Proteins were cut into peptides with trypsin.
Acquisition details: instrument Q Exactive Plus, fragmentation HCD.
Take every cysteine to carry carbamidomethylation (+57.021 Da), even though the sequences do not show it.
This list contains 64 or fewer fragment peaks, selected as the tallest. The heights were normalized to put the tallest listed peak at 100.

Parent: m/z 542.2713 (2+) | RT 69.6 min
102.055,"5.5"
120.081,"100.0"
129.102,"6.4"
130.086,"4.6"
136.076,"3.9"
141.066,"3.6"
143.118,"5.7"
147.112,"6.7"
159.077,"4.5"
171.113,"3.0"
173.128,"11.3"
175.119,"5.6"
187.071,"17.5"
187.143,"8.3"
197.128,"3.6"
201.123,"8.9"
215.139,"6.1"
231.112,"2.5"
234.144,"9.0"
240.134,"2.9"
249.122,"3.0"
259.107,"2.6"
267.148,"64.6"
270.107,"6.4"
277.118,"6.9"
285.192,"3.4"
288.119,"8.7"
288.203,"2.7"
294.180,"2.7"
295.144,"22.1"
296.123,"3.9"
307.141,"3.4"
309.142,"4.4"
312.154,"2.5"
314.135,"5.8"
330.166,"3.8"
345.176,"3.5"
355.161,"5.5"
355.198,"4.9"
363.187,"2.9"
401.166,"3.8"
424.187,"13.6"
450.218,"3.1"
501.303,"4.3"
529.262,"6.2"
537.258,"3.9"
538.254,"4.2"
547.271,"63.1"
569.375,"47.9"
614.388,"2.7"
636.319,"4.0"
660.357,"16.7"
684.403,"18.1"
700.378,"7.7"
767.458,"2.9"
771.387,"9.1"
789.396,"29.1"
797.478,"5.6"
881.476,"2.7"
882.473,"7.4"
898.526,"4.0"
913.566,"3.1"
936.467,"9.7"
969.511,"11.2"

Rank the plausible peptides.
FFELPSESK
ID confidence: 0.99
Other contenders: none

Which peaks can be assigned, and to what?
E immonium = 102.055, F immonium = 120.081, y1-H2O+ = 129.102, y1-NH3+ = 130.086, y1+ = 147.112, y2+ = 234.144, int FE-CO = 249.122, int FE-H2O = 259.107, a2+ = 267.148, int FE = 277.118, b2+ = 295.144, int PSE-H2O = 296.123, int PSE = 314.135, y3-H2O+ = 345.176, y3+ = 363.187, int PSES = 401.166, b3+ = 424.187, y4+ = 450.218, y5-H2O+ = 529.262, y5+ = 547.271, y6+ = 660.357, y7-H2O+ = 771.387, y7+ = 789.396, y8+ = 936.467

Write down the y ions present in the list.
y1, y2, y3, y4, y5, y6, y7 and y8.

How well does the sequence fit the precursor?
Calculation gives m/z 542.2715, hence an error of -0.3 ppm.